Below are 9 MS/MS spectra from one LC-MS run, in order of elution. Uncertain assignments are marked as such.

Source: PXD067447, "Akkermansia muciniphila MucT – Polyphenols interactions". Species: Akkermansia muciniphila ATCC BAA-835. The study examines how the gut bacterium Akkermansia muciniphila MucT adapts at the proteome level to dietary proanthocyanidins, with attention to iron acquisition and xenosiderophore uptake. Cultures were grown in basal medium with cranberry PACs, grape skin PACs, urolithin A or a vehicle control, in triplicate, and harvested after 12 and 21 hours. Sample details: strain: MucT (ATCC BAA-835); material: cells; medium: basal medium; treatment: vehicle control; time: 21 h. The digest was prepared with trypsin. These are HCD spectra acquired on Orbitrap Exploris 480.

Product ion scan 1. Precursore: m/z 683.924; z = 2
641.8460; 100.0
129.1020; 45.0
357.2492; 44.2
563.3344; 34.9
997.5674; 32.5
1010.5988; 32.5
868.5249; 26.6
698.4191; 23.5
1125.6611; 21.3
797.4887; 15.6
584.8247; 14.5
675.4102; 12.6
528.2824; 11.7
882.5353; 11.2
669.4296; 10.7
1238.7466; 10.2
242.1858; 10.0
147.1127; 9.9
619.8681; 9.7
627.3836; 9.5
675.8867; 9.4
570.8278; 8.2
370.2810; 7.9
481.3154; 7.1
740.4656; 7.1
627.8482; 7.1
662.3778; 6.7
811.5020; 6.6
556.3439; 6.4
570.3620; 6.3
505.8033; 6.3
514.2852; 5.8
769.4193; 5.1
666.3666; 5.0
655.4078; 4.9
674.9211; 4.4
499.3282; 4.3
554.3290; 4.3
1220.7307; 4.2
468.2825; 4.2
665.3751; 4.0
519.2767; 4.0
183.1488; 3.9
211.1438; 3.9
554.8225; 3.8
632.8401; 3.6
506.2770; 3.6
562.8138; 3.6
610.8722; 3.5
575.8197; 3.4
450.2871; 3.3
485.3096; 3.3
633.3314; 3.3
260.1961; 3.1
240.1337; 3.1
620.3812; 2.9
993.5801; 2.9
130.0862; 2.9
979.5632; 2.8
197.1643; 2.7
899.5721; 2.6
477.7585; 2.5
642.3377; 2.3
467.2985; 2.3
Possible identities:
- KLKEAVAAAQPLK (0.99)
Modifications: none | Formula: C62H111N17O17 | Source protein: Thioredoxin domain (Amuc_1841, B2UN47)
Peak identities: y1-H2O 129.1020, y1-NH3 130.0862, y1 147.1127, PL-CO internal 183.1488, PL internal 211.1438, b2 242.1858, y2 260.1961, y3 357.2492, b3 370.2810, y4-H2O 467.2985, y4-NH3 468.2825, b4-H2O 481.3154, y4 485.3096, b4 499.3282, b10²⁺ 505.8033, b11²⁺ 554.3290, y11-NH3²⁺ 554.8225, y5 556.3439, y11²⁺ 563.3344, b5 570.3620, b12²⁺ 610.8722, y6 627.3836, b6 669.4296, parent-H2O²⁺ 674.9211, parent-NH3²⁺ 675.4102, y7 698.4191, b7 740.4656, y8 797.4887, b8 811.5020, y9 868.5249, b9 882.5353, y10-H2O 979.5632, b10-NH3 993.5801, y10 997.5674, b10 1010.5988, y11 1125.6611, b12 1220.7307, y12 1238.7466

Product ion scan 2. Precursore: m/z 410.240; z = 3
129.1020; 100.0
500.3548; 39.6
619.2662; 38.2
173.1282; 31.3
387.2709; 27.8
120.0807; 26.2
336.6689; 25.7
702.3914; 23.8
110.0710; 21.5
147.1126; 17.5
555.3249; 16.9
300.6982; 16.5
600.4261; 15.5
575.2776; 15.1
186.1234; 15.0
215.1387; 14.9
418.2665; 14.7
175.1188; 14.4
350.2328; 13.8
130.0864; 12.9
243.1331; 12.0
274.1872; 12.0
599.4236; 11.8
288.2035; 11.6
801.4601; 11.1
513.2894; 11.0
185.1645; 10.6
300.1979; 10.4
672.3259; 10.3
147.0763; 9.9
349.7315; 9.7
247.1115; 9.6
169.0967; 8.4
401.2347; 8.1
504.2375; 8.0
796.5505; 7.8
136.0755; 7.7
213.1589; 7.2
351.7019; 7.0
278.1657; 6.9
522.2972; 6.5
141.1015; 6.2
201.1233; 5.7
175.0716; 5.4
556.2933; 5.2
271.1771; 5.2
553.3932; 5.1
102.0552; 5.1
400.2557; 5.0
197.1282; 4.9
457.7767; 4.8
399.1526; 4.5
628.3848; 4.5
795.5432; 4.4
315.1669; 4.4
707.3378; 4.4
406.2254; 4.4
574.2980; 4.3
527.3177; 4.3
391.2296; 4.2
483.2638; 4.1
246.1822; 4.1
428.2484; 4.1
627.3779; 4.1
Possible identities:
- GKELVFHATVK (0.99)
Modifications: none | Formula: C57H93N15O15 | Source protein: Trigger factor (tig, B2UQZ3)
Peak identities: imm(E) 102.0552, imm(H) 110.0710, imm(F) 120.0807, y1-H2O 129.1020, y1-NH3 130.0864, y1 147.1126, b2-NH3 169.0967, b2 186.1234, y4-NH3²⁺ 201.1233, y2 246.1822, y5²⁺ 278.1657, b3 315.1669, y6²⁺ 351.7019, y10³⁺ 391.2296, y4-H2O 400.2557, y7²⁺ 401.2347, b7²⁺ 406.2254, y4 418.2665, b4 428.2484, y8²⁺ 457.7767, b9-H2O²⁺ 483.2638, y9-H2O²⁺ 513.2894, y9²⁺ 522.2972, b5 527.3177, y5 555.3249, y6 702.3914, y7 801.4601
Likely co-fragmented peptide: SSKKPVVLVIR, charge 3, m/z 409.27; its peaks: b2 175.0716, y1 175.1188, y2 288.2035, y3 387.2709, y4 500.3548, y5 599.4236, b6 627.3779, y7 795.5432

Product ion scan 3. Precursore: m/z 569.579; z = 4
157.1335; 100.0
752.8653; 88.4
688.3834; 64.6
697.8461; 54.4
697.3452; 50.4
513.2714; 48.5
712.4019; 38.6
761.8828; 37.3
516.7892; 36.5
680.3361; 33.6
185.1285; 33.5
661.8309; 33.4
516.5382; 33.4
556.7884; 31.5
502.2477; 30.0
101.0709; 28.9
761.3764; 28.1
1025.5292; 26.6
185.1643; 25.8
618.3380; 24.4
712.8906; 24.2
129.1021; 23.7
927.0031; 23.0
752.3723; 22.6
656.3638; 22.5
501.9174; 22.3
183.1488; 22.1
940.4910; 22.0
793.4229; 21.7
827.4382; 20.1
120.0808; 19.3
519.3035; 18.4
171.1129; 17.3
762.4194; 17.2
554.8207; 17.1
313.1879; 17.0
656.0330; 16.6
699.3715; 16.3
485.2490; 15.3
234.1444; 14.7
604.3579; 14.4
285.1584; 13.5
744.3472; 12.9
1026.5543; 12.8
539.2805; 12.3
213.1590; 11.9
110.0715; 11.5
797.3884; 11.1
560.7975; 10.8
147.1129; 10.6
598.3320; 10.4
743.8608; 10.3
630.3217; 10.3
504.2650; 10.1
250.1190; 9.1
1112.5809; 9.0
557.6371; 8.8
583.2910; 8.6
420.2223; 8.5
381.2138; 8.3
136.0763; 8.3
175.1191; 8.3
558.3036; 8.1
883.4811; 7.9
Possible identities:
- VLPISDKVTDVAAAHRTALAAR (0.90)
Modifications: none | Formula: C99H171N31O30 | Source protein: Threonine--tRNA ligase (thrS, B2UMJ4)
Peak identities: imm(H) 110.0715, y1 175.1191, a2 185.1643, b2 213.1590, y20⁴⁺ 516.5382, y20⁴⁺ isotope 516.7892, y10²⁺ 519.3035, y11²⁺ 554.8207, y12²⁺ 604.3579, y18³⁺ 618.3380, y19³⁺ 656.0330, y19³⁺ isotope 656.3638, y20³⁺ 688.3834, y17²⁺ 883.4811, y18²⁺ 927.0031
Likely co-fragmented peptide: AIQAGTSHFLGQNFSK, charge 3, m/z 569.29; its peaks: y1 147.1129, b2 185.1285, y2 234.1444, b3 313.1879, y3 381.2138, y6 680.3361, y7 793.4229, y8 940.4910

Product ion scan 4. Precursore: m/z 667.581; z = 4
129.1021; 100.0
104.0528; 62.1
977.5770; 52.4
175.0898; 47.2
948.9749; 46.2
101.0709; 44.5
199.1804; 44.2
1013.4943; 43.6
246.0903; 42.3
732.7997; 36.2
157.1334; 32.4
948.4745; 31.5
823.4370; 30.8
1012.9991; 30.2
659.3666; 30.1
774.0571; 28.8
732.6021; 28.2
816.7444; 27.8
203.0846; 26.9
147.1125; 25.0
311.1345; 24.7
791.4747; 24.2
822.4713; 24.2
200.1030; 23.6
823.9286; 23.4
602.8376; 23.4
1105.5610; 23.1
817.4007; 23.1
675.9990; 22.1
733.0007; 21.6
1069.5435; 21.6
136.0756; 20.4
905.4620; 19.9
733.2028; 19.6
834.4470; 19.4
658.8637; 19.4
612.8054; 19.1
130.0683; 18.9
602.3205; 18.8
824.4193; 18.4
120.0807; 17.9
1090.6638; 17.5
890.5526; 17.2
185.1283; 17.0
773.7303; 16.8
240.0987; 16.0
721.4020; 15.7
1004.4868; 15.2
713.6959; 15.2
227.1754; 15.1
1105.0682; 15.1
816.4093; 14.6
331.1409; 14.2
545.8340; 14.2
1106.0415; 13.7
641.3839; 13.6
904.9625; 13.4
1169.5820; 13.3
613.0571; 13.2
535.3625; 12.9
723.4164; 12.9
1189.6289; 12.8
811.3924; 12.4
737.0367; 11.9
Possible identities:
- MAQQALESYGFKMCEKTADIFKK (0.99)
Modifications: none | Formula: C118H187N29O35S3 | Source protein: Formate acetyltransferase (Amuc_1543, B2ULH7)
Peak identities: imm(Q) 101.0709, imm(M) 104.0528, imm(F) 120.0807, y1-H2O 129.1021, imm(Y) 136.0756, y1 147.1125, a2 175.0898, b2 203.0846, b3 331.1409, y4 535.3625, y19³⁺ 737.0367, y7 822.4713, y14²⁺ 823.4370, y15²⁺ 904.9625, y15²⁺ isotope 905.4620, y16²⁺ 948.4745, y16²⁺ isotope 948.9749, y17-NH3²⁺ 1004.4868, y17²⁺ 1012.9991, y17²⁺ isotope 1013.4943, y18²⁺ 1069.5435, y19²⁺ 1105.0682, y19²⁺ isotope 1105.5610

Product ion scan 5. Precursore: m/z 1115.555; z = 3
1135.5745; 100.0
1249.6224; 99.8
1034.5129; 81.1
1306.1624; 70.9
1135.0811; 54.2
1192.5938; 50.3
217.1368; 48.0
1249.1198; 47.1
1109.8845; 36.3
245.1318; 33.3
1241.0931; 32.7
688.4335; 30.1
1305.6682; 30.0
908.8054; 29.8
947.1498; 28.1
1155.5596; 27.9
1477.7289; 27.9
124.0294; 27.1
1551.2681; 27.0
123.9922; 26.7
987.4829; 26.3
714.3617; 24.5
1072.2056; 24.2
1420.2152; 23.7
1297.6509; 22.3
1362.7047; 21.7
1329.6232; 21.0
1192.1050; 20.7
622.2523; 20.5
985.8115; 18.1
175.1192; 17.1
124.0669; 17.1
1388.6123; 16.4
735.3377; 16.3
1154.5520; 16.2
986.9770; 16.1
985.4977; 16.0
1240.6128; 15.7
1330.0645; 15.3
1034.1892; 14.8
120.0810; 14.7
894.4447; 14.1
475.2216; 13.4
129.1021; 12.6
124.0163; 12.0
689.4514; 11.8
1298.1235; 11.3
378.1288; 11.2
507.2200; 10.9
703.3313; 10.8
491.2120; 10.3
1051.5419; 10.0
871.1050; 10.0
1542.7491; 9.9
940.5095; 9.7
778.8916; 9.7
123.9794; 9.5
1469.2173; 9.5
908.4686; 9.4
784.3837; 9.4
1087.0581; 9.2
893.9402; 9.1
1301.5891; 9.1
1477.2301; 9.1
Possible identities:
- MLFDDLLNNPAKWMVESRDEHDIVLTSR (0.99)
Modifications: none | Formula: C146H230N40O46S2 | Source protein: ATP:guanido phosphotransferase (Amuc_0058, B2ULB5)
Peak identities: imm(F) 120.0810, y1 175.1192, a2 217.1368, b2 245.1318, FDD internal 378.1288, LFDD internal 491.2120, b4 507.2200, b5 622.2523, y6 688.4335, y12²⁺ 714.3617, b6 735.3377, y13²⁺ 778.8916, y15²⁺ 893.9402, y15²⁺ isotope 894.4447, y8 940.5095, y16²⁺ 986.9770, y16²⁺ isotope 987.4829, y9-H2O 1051.5419, parent-NH3³⁺ 1109.8845, y19²⁺ 1135.0811, y19²⁺ isotope 1135.5745, b10-H2O 1155.5596, y20²⁺ 1192.1050, y21-NH3²⁺ 1240.6128, y21²⁺ 1249.1198, y21²⁺ isotope 1249.6224, y22²⁺ 1305.6682, y22²⁺ isotope 1306.1624, y25²⁺ 1477.2301, y25²⁺ isotope 1477.7289

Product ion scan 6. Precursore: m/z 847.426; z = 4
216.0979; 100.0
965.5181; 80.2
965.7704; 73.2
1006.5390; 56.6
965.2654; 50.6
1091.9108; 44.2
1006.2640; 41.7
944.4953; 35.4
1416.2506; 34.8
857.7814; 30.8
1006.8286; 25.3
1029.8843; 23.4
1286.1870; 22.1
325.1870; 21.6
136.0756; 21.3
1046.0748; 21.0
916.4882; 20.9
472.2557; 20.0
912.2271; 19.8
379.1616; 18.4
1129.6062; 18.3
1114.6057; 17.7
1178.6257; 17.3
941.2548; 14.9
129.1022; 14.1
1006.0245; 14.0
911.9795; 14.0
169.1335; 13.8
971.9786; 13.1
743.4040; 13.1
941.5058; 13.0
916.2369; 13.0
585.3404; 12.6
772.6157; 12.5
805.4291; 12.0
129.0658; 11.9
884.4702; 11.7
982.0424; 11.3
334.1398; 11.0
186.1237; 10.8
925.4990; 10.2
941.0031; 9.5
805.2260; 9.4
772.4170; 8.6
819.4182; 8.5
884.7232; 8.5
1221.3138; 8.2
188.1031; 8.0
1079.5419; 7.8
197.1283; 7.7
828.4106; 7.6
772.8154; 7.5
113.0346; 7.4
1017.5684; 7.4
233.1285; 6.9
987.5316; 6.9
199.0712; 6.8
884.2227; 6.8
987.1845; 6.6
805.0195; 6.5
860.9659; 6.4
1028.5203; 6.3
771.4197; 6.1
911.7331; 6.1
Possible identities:
- ILHLENSPYYTLCALALGYRNEEADKYAR (0.60)
- another sequence or form (0.40)
Peak identities: imm(Y) 136.0756, y14-H2O²⁺ 819.4182, y14²⁺ 828.4106, y17²⁺ 971.9786, y18²⁺ 1028.5203

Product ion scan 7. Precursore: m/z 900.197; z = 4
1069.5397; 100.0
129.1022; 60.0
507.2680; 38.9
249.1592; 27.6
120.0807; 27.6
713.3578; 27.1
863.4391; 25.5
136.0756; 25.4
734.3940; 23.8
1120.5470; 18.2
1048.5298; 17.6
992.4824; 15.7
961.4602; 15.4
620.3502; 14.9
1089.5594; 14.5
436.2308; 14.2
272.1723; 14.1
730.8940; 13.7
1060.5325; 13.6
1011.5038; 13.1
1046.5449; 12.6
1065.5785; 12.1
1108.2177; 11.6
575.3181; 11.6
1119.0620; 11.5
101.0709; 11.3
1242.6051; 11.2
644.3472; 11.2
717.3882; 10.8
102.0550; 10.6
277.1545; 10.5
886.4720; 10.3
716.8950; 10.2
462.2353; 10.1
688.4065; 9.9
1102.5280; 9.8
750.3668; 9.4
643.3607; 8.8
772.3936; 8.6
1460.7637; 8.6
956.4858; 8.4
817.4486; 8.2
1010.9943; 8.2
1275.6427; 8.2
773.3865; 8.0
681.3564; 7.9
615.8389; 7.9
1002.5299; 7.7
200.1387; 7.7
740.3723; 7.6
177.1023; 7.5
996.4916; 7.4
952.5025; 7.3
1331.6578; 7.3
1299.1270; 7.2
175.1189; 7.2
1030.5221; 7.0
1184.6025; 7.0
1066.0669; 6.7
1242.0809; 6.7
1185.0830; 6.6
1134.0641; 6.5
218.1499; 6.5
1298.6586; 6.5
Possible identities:
- LYSEDLAKQPWFVVANKMDLEGAEENLANFR (0.90)
Modifications: none | Formula: C162H245N41O50S | Source protein: GTPase Obg (obg, B2UQ30)
Peak identities: imm(Q) 101.0709, imm(E) 102.0550, imm(F) 120.0807, imm(Y) 136.0756, y1 175.1189, a2 249.1592, b2 277.1545, y3 436.2308, y4 507.2680, y5 620.3502, y6 734.3940, y7 863.4391, y17²⁺ 961.4602, y8 992.4824, y18²⁺ 1010.9943, y18²⁺ isotope 1011.5038, b9-H2O 1030.5221, b9 1048.5298, y19²⁺ 1060.5325, y10-H2O 1102.5280, y10 1120.5470, y20²⁺ 1134.0641, y22²⁺ 1275.6427, b11 1331.6578

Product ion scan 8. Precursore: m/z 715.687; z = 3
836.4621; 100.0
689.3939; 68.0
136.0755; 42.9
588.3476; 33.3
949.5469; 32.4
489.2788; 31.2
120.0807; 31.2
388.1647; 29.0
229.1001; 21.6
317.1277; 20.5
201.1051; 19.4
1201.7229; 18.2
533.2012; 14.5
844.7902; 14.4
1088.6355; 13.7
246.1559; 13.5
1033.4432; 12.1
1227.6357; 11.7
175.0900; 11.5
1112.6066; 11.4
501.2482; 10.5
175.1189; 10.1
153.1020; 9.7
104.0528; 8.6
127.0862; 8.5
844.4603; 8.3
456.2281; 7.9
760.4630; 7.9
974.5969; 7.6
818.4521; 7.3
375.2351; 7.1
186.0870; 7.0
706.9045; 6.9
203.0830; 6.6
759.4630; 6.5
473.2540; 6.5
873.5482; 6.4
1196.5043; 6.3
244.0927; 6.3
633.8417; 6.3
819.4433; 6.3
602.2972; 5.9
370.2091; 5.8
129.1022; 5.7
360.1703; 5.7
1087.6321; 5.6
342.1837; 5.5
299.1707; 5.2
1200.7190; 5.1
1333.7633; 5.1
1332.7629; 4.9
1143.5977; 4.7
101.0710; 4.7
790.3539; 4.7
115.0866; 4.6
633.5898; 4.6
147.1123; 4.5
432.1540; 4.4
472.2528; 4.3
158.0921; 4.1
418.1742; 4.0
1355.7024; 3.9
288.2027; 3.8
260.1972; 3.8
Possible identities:
- AMNAITGMQDYLFTVNSIR (0.99)
Modifications: none | Formula: C93H149N25O29S2 | Source protein: Uncharacterized protein (Amuc_1100, B2UR41)
Peak identities: imm(Q) 101.0710, imm(M) 104.0528, imm(F) 120.0807, imm(Y) 136.0755, y1-NH3 158.0921, a2 175.0900, y1 175.1189, NA internal 186.0870, b2 203.0830, QD internal 244.0927, y2 288.2027, NAI internal 299.1707, b3 317.1277, a4 360.1703, y3 375.2351, b4 388.1647, TGMQ internal 418.1742, GMQD internal 432.1540, y4-NH3 472.2528, a5 473.2540, y4 489.2788, b5 501.2482, y5 588.3476, b6 602.2972, y6 689.3939, b8 790.3539, y7-H2O 818.4521, y7-NH3 819.4433, y7 836.4621, y8 949.5469, b10 1033.4432, y9 1112.6066, b11 1196.5043, y10 1227.6357, y11 1355.7024

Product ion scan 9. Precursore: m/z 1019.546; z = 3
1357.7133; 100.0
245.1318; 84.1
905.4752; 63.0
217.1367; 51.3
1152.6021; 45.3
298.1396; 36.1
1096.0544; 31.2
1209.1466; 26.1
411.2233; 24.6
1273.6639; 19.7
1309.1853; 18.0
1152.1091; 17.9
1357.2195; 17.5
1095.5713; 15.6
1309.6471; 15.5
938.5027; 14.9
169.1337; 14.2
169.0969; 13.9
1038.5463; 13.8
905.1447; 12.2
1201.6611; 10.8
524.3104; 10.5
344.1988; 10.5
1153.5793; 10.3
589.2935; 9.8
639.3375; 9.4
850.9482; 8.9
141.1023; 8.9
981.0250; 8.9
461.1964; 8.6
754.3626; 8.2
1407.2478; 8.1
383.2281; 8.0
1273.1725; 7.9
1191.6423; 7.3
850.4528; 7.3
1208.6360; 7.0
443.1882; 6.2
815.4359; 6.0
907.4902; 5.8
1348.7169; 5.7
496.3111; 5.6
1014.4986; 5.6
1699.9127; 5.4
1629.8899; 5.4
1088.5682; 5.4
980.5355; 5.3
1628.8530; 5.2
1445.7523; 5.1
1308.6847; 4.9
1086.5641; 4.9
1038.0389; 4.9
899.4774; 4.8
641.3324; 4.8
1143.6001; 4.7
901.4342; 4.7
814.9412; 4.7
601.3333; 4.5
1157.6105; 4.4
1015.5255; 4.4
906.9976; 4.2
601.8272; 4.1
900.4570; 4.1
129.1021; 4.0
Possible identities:
- IMVPAEILDDFIAALQDIRETLKQQGE (0.90)
Modifications: none | Formula: C135H222N34O44S | Source protein: PUR-alpha/beta/gamma DNA/RNA-binding (Amuc_2038, B2UP77)
Peak identities: PA-CO internal 141.1023, PA internal 169.0969, a2 217.1367, b2 245.1318, PAE internal 298.1396, b3 344.1988, PAEI internal 411.2233, y4-H2O 443.1882, y4 461.1964, PAEIL internal 524.3104, y5 589.2935, y10²⁺ 601.3333, PAEILD internal 639.3375, b6 641.3324, y14²⁺ 814.9412, y14²⁺ isotope 815.4359, y15²⁺ 850.4528, y15²⁺ isotope 850.9482, y24³⁺ 905.1447, y16²⁺ 906.9976, y17²⁺ 980.5355, y18²⁺ 1038.0389, y19-H2O²⁺ 1086.5641, y9 1088.5682, y19²⁺ 1095.5713, y20-NH3²⁺ 1143.6001, y20²⁺ 1152.1091, y20²⁺ isotope 1152.6021, y10 1201.6611, y21²⁺ 1208.6360, y22²⁺ 1273.1725, y22²⁺ isotope 1273.6639, y23²⁺ 1308.6847, y24-NH3²⁺ 1348.7169, y24²⁺ 1357.2195, b12 1357.7133, y14 1628.8530, y15 1699.9127